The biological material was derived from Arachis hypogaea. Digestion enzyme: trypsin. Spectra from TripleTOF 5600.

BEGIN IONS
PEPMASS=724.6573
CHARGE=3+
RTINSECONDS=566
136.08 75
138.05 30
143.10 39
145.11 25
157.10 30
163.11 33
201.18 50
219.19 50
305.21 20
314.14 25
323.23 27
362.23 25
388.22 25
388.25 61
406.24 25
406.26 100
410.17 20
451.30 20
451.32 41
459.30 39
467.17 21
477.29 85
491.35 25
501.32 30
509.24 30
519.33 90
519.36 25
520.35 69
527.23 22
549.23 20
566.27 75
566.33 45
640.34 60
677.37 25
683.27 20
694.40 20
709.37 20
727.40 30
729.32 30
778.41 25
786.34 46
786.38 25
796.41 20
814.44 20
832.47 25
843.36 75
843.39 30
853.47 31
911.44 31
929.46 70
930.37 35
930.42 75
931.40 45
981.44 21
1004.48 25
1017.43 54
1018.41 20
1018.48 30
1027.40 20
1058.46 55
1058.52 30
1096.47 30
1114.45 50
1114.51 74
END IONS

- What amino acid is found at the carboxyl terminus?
  Residue: arginine (R).

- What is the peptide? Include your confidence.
  1) [+304.2054]-TAYSSDEPSSGGYGGGYGR, probability 99%

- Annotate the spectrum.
  imm. Y 136.08, whole tag 305.21, b1 406.26, y5 509.24, y6-NH3 549.23, y6 566.27, b4-H2O 709.37, b4 727.40, y7 729.32, y8 786.34, b5-H2O 796.41, y9 843.36, b6-H2O 911.44, b6 929.46, y10 930.42, y11 1017.43, y12-H2O 1096.47

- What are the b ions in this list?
  b1, b4 and b6.

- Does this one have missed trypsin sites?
  Zero missed sites.

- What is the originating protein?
  Abscisic stress-ripening protein (Ahy_A09g041660, A0A445BDG1), residues 93 to 111.